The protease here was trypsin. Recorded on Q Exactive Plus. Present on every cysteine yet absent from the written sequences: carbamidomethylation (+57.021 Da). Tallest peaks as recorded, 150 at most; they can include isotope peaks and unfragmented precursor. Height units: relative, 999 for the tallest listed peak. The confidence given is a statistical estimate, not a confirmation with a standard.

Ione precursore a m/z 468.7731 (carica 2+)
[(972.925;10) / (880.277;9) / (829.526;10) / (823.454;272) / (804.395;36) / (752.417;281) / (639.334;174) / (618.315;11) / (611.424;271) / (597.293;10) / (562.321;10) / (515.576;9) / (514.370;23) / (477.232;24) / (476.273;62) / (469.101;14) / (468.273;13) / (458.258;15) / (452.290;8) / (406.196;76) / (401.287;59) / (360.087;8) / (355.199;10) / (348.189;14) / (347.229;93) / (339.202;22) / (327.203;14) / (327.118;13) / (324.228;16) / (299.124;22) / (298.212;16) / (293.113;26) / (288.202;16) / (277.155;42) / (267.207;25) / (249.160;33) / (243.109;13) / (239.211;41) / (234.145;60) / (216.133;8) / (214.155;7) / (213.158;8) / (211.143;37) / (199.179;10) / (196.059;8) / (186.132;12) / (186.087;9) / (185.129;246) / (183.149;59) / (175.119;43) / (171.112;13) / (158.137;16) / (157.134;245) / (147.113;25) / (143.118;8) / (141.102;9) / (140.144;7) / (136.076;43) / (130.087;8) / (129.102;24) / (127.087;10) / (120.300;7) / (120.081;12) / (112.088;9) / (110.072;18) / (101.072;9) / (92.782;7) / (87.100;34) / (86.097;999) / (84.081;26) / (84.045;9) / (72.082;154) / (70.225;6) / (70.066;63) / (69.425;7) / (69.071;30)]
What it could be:
1) IALYELSK	99%
Modifications: none; Explained intensity: 70%; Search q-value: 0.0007; Order not shown by the fragments: none
Annotated peaks:
* 86.097 = L/I immonium
* 752.417 = y6
* 823.454 = y7
* 185.129 = b2
* 157.134 = a2
* 639.334 = y5
* 347.229 = y3
* 406.196 = int. LYE
* 476.273 = y4
* 234.145 = y2
* 136.076 = Y immonium
* 277.155 = int. LY
* 87.100 = L/I immonium 13C
* 249.160 = int. LY-CO
* 293.113 = int. YE
* 84.081 = K-NH3 immonium
* 147.113 = y1
* 477.232 = int. ALYE
* 129.102 = y1-H2O
* 158.137 = a2 13C
* 298.212 = b3
* 458.258 = y4-H2O
* 348.189 = int. ALY
* 186.132 = b2 13C
* 84.045 = E-H2O immonium
* 216.133 = y2-H2O
* 130.087 = y1-NH3